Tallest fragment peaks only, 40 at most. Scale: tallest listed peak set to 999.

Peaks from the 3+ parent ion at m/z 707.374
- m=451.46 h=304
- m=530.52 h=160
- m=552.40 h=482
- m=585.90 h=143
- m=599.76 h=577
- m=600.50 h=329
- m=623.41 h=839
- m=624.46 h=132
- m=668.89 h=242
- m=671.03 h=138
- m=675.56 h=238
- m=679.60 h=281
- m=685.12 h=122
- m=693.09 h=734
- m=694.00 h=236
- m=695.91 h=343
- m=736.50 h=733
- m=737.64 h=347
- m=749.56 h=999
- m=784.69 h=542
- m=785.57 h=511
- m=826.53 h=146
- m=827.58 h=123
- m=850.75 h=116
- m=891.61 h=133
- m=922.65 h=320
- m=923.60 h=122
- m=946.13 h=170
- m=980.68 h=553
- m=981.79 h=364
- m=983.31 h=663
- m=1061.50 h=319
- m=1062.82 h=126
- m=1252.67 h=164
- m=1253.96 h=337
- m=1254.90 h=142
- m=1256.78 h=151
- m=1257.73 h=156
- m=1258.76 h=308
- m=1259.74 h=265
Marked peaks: y1 +K[TMTpro] = 451.46, y2 +T = 552.40, y3 +A = 623.41, y4 +L = 736.50, y5 +W = 922.65, y6(2+) +H = 530.52, y8(2+) +YN = 668.89, b6 = 1061.50, b7(2+) +H = 599.76, b8(2+) +W = 693.09, b9(2+) +L = 749.56, b10(2+) +A = 784.69, b11-H2O(2+) = 826.53, y3 M+1 = 624.46, y4 M+1 = 737.64, y5 M+1 = 923.60
Candidate: [TMTpro]-YSNDYNHWLATK[TMTpro] [very high, 99%]
PTMs: a TMTpro tag on the N-terminus and a TMTpro tag on K12
Monoisotopic mass: 2119.0984 Da
Share of listed intensity explained: 53%
Bonds covered: 7 of 11
Protein: Carbamoyl-phosphate synthase [ammonia], mitochondrial (Cps1, Q8C196)
Species: Mus musculus
Termini: one end was not made by the enzyme
Residues whose order the peaks leave open: Y1-D4, Y5-N6

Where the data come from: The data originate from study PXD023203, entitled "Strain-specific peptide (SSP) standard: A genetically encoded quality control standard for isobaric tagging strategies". Sample from Mus musculus. Enzyme: trypsin. The mass spectrometer used was Orbitrap Eclipse, with CID as the fragmentation method. Expect fragment mass errors of up to 0.5 m/z.